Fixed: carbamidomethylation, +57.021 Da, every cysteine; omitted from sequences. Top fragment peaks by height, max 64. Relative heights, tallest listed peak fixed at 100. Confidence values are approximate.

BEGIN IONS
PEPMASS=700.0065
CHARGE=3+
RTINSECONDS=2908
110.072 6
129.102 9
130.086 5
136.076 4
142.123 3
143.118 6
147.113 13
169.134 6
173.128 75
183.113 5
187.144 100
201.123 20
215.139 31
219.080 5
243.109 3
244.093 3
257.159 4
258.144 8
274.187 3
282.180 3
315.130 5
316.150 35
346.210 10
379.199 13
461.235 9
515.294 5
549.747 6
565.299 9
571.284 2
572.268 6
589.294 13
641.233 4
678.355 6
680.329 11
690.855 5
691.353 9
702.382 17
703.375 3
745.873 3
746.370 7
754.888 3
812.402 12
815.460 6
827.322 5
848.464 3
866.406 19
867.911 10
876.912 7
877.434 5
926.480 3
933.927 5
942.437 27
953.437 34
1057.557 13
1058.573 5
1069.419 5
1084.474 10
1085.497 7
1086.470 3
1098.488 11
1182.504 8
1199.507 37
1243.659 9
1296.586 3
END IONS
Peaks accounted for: 147.113 is y1 +K; 346.210 is y3 +AQ; 461.235 is y4 +D; 589.294 is y5 +Q; 702.382 is y6 +I; 815.460 is y7 +L; 1057.557 is y9 +NQ; 1243.659 is y10 +W; 690.855 is y11++ +H; 754.888 is y12++ +Q; 812.402 is y13++ +N(deam); 942.437 is y15++ +ME; 215.139 is b2 +TL; 876.912 is b14++; 129.102 is y1-H2O; 130.086 is y1-NH3; 257.159 is y2-H2O; 258.144 is y2-NH3; 571.284 is y5-H2O; 572.268 is y5-NH3; 926.480 is y8-NH3; 745.873 is y12-H2O++; 933.927 is y15-NH3++; 746.370 is b12-H2O++; 867.911 is b14-H2O++; 187.144 is a2; 243.109 is internal NQ; 244.093 is internal N(deam)Q; 315.130 is internal QDA; 110.072 is imm(H)
Likeliest peptide: TLMEN(deam)QHWNQLIQDAQK (high, 85%) / TLMENQ(deam)HWNQLIQDAQK (very low, 15%)
Localization is not certain.
Modifications: deamidation on N5
Formula: C90H140N26O30S
Calculated monoisotopic mass: 2096.9949 Da
Error: +1.3 ppm
Species: Homo sapiens
Residues whose order the peaks leave open: T1-L2, M3-E4, N9-Q10, A15-Q16

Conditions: Sample from Homo sapiens. Digestion: trypsin. Fragmentation was done with HCD.